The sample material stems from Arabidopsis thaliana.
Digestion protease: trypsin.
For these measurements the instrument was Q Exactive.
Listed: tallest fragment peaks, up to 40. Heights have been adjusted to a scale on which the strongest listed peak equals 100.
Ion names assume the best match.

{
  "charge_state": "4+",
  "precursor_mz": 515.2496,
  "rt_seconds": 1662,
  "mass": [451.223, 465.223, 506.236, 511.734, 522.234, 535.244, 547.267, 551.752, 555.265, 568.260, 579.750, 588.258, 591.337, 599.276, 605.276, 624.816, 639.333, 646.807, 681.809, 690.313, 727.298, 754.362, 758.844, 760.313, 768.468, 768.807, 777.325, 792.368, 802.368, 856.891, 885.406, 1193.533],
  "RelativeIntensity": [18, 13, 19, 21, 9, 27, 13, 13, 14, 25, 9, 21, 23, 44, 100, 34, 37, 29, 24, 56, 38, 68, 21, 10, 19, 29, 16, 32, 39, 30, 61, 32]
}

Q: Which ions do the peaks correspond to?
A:
m/z 639.333: y5
m/z 754.362: y6
m/z 885.406: y7
m/z 511.734: y8(2+)
m/z 1193.533: y10
m/z 646.807: y11(2+)
m/z 690.313: y12(2+)
m/z 758.844: y13(2+)
m/z 506.236: y13(3+)
m/z 802.368: y14(2+)
m/z 535.244: y14(3+)
m/z 568.260: y15(3+)
m/z 588.258: y10-18(2+)
m/z 681.809: y12-17(2+)

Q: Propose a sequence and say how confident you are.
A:
  NIQVSHSVGNHMDYDTLK [99%]